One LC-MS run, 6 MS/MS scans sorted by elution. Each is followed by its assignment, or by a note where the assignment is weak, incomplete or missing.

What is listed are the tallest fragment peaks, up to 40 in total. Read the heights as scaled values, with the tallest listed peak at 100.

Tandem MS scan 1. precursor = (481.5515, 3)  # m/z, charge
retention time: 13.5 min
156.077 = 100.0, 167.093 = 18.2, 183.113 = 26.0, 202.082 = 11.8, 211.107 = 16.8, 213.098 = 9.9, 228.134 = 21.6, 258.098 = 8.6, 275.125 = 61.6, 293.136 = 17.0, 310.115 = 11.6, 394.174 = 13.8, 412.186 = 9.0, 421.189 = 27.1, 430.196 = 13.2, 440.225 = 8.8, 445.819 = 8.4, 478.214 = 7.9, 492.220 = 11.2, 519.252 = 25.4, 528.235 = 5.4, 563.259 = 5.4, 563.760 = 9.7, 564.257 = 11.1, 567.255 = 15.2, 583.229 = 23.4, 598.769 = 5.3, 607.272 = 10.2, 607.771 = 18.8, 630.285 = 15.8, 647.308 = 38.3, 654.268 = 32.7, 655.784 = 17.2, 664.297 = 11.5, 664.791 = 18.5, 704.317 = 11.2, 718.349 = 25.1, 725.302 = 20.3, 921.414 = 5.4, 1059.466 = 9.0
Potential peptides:
1. H[Carbamidomethyl]DLC[Carbamidomethyl]AAAQENTR (long shot, 35%)
2. [Carbamidomethyl]-HDLC[Carbamidomethyl]AAAQENTR (long shot, 30%)
3. HD[Carbamidomethyl]LC[Carbamidomethyl]AAAQENTR (long shot, 10%)
4. another sequence or form (long shot, 25%)
Peak identities, taking the likeliest candidate: 647.308 y_5 | 654.268 b_5 | 519.252 y_4 | 718.349 y_6 | 583.229 b_4 | 725.302 b_6 | 167.093 a_1 | 630.285 y_5-NH3 | 310.115 b_2

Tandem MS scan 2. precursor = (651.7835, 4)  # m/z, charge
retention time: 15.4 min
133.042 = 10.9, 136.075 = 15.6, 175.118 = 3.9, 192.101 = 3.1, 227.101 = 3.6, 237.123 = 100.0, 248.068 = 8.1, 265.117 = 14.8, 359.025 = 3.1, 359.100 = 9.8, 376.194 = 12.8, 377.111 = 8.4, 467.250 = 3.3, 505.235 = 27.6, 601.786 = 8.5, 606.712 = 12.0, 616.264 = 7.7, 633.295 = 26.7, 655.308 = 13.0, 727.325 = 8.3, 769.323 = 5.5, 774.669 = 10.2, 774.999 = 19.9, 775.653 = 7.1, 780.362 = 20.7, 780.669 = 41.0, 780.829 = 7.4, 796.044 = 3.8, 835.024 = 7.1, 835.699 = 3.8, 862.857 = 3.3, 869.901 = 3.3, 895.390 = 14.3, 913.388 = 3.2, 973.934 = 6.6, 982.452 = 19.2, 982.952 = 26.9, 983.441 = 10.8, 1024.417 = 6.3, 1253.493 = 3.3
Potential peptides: not identified

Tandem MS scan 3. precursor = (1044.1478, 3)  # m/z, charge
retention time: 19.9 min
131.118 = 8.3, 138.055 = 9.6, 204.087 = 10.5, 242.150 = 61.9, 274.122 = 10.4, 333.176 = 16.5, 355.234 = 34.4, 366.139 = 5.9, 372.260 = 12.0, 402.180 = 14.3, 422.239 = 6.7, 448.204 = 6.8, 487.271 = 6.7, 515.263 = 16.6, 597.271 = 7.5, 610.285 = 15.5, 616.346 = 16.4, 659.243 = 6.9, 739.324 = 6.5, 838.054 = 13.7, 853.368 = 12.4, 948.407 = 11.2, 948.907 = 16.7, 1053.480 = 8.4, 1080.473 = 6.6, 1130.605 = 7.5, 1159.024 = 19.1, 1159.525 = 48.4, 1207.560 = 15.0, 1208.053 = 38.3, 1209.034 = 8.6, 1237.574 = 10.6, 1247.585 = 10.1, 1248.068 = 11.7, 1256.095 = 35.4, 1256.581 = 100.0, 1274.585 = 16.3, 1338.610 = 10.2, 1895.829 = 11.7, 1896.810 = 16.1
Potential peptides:
1. [Delta:H(2)C(2)]-EQFC[Carbamidomethyl]PPPPQIPNAQNMTTTVNYQDGEK (long shot, 30%)
2. another sequence or form (likely, 70%)
Peak identities: 333.176 y_3 | 853.368 y_7 | 1237.574 y_11-H2O | 1053.480 y_9 | 448.204 y_4 | 739.324 y_6

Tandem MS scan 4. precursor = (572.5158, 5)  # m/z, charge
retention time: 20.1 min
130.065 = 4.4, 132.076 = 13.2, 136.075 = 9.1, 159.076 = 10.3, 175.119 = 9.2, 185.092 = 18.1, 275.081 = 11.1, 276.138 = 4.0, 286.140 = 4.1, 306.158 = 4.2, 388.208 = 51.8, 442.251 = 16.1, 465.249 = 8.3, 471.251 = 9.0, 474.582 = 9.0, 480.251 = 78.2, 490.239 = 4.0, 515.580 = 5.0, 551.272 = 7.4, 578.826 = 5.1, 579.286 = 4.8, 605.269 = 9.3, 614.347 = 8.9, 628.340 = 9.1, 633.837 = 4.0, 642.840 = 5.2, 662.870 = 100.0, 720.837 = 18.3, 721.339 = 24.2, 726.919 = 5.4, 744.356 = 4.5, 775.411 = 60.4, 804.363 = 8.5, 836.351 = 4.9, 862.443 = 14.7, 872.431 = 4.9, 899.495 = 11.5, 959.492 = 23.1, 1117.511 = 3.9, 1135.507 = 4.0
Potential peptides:
1. KGNNHLGYSLVTHIPAGARDIQIVER (very likely, 90%)
PTMs: none
Cleavages seen: 7 of 25
Peak identities: 662.870 y_12^2 | 442.251 y_12^3 | 175.119 y_1 | 136.075 immonium Y | 474.582 b_13^3 | 614.347 y_11^2 | 551.272 b_5 | 642.840 b_12^2 | 578.826 y_10^2 | 276.138 b_5^2 | 633.837 b_12-H2O^2

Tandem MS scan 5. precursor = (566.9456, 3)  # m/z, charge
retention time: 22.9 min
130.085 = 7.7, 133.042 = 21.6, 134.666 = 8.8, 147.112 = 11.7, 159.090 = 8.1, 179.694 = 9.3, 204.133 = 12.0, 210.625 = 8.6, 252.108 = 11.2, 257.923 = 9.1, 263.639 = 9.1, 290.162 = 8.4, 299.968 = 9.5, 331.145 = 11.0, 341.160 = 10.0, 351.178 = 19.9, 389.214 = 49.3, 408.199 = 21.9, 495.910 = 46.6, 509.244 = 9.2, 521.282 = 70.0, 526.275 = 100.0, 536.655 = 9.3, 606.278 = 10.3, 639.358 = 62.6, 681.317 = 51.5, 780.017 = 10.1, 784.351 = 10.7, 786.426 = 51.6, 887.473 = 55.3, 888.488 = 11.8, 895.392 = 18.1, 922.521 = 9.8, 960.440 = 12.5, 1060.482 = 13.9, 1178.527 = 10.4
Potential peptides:
1. [Carbamyl]-GLHGIC[Carbamidomethyl]MTFLHNAGK (very likely, 90%)
PTMs: carbamylation on the N-terminus and carbamidomethylation on C6
Cleavages seen: 12 of 14
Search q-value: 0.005
Peak identities: 526.275 y_5 | 521.282 b_5 | 639.358 y_6 | 887.473 y_8 | 786.426 y_7 | 681.317 b_6 | 389.214 y_4 | 495.910 y_13^3 | 408.199 b_4 | 133.042 immonium C(cam) | 351.178 b_3 | 895.392 b_8-H2O | 1060.482 b_9 | 204.133 y_2 | 147.112 y_1 | 252.108 int HN | 331.145 int GIC[Carbamidomethyl] | 341.160 b_6^2 | 509.244 y_5-NH3 | 263.639 y_5^2 | 130.085 y_1-NH3

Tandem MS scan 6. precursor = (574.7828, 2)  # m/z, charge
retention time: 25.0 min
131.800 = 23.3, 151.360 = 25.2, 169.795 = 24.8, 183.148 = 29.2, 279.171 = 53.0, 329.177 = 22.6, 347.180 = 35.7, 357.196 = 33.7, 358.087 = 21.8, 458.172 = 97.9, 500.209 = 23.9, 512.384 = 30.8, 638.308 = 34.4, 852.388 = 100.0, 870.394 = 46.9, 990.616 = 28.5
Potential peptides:
1. GLHGIC[Carbamidomethyl]MTFL (toss-up, 60%)
2. another sequence or form (toss-up, 40%)
Peak identities: 852.388 b_8-H2O | 279.171 y_2 | 870.394 b_8 | 347.180 b_4-H2O | 638.308 b_6

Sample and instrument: The proteins underwent trypsin digestion. Acquisition details: instrument Q Exactive, fragmentation HCD.